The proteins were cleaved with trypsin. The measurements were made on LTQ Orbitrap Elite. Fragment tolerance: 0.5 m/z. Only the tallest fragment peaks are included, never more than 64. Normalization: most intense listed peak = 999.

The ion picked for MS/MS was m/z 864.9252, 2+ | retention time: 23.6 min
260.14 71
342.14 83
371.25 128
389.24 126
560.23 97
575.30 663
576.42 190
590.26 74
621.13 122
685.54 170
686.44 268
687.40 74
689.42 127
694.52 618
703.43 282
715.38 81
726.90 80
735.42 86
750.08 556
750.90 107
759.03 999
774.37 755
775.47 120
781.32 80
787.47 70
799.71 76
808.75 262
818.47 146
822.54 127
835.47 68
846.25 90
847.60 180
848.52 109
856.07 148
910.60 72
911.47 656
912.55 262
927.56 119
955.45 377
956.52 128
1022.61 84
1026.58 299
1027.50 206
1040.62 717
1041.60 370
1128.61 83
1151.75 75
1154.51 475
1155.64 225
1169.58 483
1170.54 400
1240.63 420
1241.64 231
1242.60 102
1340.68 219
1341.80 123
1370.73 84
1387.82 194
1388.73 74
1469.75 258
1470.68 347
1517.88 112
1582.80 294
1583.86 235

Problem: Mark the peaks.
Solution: y2+ 260.14, y3+ 389.24, y5+ 575.30, y6+ 703.43, y7+ 774.37, y8+ 911.47, y9+ 1040.62, y10+ 1169.58, y11+ 1240.63, y11++ 621.13, y12+ 1387.82, y12++ 694.52, y13++ 759.03, y14++ 808.75, b3+ 342.14, b5+ 560.23, b6+ 689.42, b7+ 818.47, b8+ 955.45, b9+ 1026.58, b10+ 1154.51, b12+ 1340.68, b13+ 1469.75, b13++ 735.42, b14+ 1582.80, y3-H2O+ 371.25, y6-NH3+ 686.44, y9-H2O+ 1022.61, y10-H2O+ 1151.75, y12-NH3+ 1370.73, y13-H2O++ 750.08, y12-H2O++ or y6-H2O+ 685.54, prec-H2O++ 856.07, y5+ M+1 576.42, y6-NH3+ M+1 687.40, y7+ M+1 775.47, y8+ M+1 912.55, b8+ M+1 956.52, b9+ M+1 1027.50, y9+ M+1 1041.60, b10+ M+1 1155.64, y10+ M+1 1170.54, y11+ M+1 1241.64, b12+ M+1 1341.80, y12+ M+1 1388.73, b14+ M+1 1583.86

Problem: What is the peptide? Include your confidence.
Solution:
  LVEFAEEHAQGEEIK, almost certain, 99%